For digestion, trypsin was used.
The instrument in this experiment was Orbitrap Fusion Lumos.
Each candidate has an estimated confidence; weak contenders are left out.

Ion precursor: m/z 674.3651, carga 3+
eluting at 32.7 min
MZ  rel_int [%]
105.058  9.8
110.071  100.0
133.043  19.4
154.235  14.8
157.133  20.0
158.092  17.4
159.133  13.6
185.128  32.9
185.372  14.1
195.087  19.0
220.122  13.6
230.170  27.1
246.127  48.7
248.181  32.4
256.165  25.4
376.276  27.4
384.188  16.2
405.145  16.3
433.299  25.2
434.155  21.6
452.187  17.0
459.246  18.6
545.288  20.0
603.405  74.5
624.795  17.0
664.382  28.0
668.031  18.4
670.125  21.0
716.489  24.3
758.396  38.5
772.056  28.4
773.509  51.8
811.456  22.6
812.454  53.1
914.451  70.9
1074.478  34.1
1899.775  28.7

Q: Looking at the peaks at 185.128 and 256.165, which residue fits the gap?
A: The residue mass of alanine (A) is 71.037, which matches the gap of 71.037.

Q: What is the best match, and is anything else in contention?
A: ALALHGTC[+57.0215]TGEHGIGLGK[+229.1629] [99%]

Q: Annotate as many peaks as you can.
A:
immonium H 110.071
y4 603.405
y6 773.509
y13(2+) 758.396
b2 185.128
b7 664.382
y1 376.276
intact tag 230.170
b3 256.165
y2 433.299
y5 716.489
a2 157.133
immonium C(cam) 133.043
int HG 195.087
b12(2+) 624.795

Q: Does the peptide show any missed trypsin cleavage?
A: Zero.